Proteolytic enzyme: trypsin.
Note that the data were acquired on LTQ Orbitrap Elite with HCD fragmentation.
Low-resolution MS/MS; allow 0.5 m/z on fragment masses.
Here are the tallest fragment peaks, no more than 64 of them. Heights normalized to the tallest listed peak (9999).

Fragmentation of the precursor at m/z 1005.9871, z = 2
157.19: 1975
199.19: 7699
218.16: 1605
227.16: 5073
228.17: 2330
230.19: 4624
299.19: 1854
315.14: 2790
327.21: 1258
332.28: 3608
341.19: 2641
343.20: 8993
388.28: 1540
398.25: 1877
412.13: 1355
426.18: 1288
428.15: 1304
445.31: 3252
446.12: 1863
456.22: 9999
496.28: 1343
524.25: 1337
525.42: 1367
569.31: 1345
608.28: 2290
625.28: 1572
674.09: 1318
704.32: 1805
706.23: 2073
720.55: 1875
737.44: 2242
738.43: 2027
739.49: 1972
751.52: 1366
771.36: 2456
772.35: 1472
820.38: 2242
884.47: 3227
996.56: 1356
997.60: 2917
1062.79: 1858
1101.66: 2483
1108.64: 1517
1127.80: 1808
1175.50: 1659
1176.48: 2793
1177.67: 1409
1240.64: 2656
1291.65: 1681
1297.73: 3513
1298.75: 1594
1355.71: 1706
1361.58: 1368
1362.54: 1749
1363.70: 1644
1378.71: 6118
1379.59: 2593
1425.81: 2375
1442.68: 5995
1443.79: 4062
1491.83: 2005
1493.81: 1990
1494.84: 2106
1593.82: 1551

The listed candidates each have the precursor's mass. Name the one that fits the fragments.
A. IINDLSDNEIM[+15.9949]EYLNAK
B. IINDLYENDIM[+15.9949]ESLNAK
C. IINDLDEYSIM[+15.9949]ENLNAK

Answer A: IINDLSDNEIM[+15.9949]EYLNAK. The counts of b and y ions that match are 16 for A, 8 for B and 9 for C.

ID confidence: very high
Assignments: 218.16 = y2, 332.28 = y3, 445.31 = y4, 608.28 = y5, 737.44 = y6, 884.47 = y7, 1240.64 = y10, 1355.71 = y11, 1442.68 = y12, 227.16 = b2, 341.19 = b3, 456.22 = b4, 569.31 = b5, 771.36 = b7, 315.14 = y3-NH3, 996.56 = b9-H2O, 199.19 = a2, 772.35 = b7 M+1, 1443.79 = y12 M+1